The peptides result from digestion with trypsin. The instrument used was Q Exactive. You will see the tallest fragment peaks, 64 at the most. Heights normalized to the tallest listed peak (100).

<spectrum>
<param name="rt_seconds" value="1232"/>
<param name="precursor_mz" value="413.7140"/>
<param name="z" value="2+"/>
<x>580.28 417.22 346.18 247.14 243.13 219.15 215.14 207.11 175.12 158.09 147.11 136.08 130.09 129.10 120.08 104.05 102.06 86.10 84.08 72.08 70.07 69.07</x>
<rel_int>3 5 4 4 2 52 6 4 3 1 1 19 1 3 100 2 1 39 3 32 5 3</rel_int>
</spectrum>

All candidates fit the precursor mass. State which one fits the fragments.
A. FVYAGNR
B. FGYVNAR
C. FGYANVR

A, namely FVYAGNR. b and y ions with a match: 5 for A, 1 for B and 1 for C.

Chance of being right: 99%
Interpreted peaks: immonium V (72.08), immonium F (120.08), immonium Y (136.08), y(1)-NH3 (158.09), y(1) (175.12), a(2) (219.15), b(2) (247.14), y(3) (346.18), y(4) (417.22), y(5) (580.28)